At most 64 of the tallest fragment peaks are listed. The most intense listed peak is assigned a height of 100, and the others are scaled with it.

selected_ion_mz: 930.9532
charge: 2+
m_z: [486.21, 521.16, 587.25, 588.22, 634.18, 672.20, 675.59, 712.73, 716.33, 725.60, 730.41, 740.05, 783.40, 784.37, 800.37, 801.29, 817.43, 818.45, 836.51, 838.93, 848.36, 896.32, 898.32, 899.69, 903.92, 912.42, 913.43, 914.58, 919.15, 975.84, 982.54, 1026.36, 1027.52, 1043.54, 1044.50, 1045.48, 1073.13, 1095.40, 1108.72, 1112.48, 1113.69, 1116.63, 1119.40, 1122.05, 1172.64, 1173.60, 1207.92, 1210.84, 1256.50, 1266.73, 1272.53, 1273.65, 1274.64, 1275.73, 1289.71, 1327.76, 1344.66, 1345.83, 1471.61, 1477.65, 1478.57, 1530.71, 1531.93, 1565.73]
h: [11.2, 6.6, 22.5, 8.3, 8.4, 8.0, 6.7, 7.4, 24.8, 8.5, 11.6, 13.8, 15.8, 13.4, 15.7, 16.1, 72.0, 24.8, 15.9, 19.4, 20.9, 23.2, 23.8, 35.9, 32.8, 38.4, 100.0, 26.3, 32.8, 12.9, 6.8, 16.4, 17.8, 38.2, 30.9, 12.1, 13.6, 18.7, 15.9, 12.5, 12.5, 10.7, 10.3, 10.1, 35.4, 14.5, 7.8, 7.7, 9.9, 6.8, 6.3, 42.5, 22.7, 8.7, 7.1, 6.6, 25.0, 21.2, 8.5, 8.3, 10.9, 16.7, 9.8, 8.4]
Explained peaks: 486.21 (y_4) | 587.25 (y_5) | 716.33 (y_6) | 817.43 (y_7) | 1043.54 (y_9) | 1172.64 (y_10) | 1273.65 (y_11) | 1344.66 (y_12) | 1530.71 (y_14) | 588.22 (b_6) | 1327.76 (y_12-17) | 672.20 (b_7-17) | 801.29 (b_8-17) | 1026.36 (b_10-18) | 1027.52 (b_10-17) | 1256.50 (b_12-18) | 800.37 (y_7-17 or b_8-18) | 913.43 (b_9-18 or y_8-17) | 818.45 (y_7 13C) | 1173.60 (y_10 13C) | 1345.83 (y_12 13C)
Best hit: NSEGEATELITETFTSK[+4.0251]
How sure: 0.99
Theoretical neutral mass: 1859.8938 Da
Backbone bonds with an ion: 9 of 16
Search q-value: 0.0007
Source protein: General transcription and DNA repair factor IIH helicase/translocase subunit XPB (ERCC3, P19447)
Position in protein: 201-217
Taxon: Homo sapiens
Stretches of unproven order: N1-E3, G4-E5, F14-K17

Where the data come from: Organism: Homo sapiens. The sample: strain: Flp-In T-REx 293; material: cells; time: 3 h induction. The digest was prepared with trypsin. MS instrument: LTQ Orbitrap Elite. Low-resolution MS/MS; allow 0.5 m/z on fragment masses.